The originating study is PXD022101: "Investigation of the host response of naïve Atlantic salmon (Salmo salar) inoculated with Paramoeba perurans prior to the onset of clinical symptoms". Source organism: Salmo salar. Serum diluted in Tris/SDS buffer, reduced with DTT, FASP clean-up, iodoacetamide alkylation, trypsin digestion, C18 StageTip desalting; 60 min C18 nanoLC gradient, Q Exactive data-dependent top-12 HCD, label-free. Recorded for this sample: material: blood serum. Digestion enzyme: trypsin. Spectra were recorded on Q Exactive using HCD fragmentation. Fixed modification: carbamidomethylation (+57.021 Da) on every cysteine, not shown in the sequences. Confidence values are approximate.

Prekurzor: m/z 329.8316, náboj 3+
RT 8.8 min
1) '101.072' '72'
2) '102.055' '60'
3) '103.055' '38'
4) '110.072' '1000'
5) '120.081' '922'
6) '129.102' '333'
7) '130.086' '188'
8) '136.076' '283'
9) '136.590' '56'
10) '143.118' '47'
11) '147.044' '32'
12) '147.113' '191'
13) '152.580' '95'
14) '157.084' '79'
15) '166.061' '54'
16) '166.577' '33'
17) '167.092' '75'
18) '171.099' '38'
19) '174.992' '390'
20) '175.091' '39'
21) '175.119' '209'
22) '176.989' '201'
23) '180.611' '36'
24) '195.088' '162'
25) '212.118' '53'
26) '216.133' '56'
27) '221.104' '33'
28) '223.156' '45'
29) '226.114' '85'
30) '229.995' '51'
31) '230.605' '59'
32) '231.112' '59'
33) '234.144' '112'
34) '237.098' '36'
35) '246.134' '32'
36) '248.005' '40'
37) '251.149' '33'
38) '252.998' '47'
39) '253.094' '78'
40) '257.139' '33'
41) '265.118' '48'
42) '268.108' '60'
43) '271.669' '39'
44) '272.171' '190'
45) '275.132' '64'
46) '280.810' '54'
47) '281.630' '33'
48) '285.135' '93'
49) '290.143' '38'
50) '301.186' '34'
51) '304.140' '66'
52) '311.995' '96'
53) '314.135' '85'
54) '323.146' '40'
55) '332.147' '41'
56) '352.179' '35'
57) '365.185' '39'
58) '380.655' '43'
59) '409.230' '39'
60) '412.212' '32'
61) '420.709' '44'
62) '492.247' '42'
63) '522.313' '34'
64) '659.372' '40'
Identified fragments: 147.11 is y1+ +K | 234.14 is y2+ +S | 352.18 is y6++ | 420.71 is y7++ +H | 280.81 is y7+++ | 285.14 is b2+ +FH | 304.14 is b5++ +GHQ | 129.10 is y1-H2O+ | 130.09 is y1-NH3+ | 216.13 is y2-H2O+ | 492.25 is y4-NH3+ | 246.13 is y4-H2O++ | 257.14 is a2+ | 167.09 is int(HG-CO) | 195.09 is int(HG) | 323.15 is int(GHQ) | 332.15 is int(HGH) | 101.07 is Q immonium | 110.07 is H immonium | 120.08 is F immonium
Best hit: FHGHQFSK
Confidence: 98%
PTMs: none | Precursor mass error: +0.7 ppm | Bonds covered: 5 of 7 | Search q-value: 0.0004 | Precursor neutral mass: 986.473 Da | Specificity: one end was not made by the enzyme | Residues whose order the peaks leave open: G3-Q5